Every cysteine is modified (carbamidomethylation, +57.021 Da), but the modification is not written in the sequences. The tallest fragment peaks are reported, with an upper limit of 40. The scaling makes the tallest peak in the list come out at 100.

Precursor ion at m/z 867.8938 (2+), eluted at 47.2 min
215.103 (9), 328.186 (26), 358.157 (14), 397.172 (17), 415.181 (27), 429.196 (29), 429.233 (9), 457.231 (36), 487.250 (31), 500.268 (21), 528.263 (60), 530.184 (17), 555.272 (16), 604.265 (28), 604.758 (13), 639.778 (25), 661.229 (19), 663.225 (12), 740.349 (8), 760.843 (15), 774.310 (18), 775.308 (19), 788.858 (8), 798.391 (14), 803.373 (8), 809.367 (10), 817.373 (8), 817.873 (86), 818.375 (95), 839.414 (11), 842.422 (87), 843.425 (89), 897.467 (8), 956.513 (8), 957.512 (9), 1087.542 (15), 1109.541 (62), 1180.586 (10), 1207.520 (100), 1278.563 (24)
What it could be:
  VDIEAPDVS(+79.97)LEGPEGK: 99%
Modifications: phosphorylation on S9 | Precursor error: -1.7 ppm | Share of listed intensity explained: 59% | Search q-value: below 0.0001 | From protein: Neuroblast differentiation-associated protein AHNAK (AHNAK, Q09666) | Protein's organism: Homo sapiens | Measured neutral mass: 1733.773 Da
Marked peaks: 215.103 -> b2+; 328.186 -> b3+; 358.157 -> internal DIE; 429.196 -> internal DIEA; 429.233 -> a4+; 457.231 -> b4+; 487.250 -> y5+; 500.268 -> a5+; 528.263 -> b5+; 555.272 -> y11-H3PO4++; 604.265 -> y11++; 639.778 -> y12++; 740.349 -> b7+; 760.843 -> y14++; 798.391 -> y8-H3PO4+; 809.367 -> y15-H2O++; 818.375 -> y15++; 839.414 -> b8+; 897.467 -> y9-H3PO4+; 1109.541 -> y11-H3PO4+; 1180.586 -> y12-H3PO4+; 1207.520 -> y11+; 1278.563 -> y12+

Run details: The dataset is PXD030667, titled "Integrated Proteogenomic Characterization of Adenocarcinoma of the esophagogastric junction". The sample comes from Homo sapiens. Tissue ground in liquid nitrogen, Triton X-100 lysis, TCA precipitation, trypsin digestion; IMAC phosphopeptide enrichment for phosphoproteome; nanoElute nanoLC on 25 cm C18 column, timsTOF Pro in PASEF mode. Digestion: trypsin.